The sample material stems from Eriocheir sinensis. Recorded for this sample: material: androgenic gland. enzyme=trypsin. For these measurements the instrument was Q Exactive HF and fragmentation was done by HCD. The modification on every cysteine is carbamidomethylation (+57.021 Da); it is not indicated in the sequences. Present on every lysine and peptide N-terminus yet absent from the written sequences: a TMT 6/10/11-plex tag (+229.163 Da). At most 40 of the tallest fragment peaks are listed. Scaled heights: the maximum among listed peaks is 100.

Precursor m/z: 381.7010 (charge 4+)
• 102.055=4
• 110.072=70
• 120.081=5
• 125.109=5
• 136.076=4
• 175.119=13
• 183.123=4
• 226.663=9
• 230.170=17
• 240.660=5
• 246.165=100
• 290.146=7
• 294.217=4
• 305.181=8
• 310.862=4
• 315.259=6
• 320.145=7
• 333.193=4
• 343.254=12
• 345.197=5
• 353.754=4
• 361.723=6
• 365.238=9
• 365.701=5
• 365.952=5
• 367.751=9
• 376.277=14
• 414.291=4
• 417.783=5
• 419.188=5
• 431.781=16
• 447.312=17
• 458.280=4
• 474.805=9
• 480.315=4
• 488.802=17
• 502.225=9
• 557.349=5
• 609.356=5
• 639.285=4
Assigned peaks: 175.119 is y1, 290.146 is y2, 419.188 is y3, 343.254 is b1, 480.315 is b2, 240.660 is b2^2, 609.356 is b3, 305.181 is b3^2, 361.723 is b4^2, 502.225 is y4-CH4SO, 639.285 is y5-CH4SO, 315.259 is a1, 365.701 is precursor-CH4SO^4, 102.055 is imm(E), 110.072 is imm(H), 230.170 is tag ion, 365.952 is precursor-CH4SO^4 isotope
Candidates, best first:
- IHELVHM[+15.9949]EDR, probability 99%
PTMs: oxidation on M7
Share of listed intensity explained: 41%
Bond coverage: 7 of 9
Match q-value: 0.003
Neutral mass: 1522.775 Da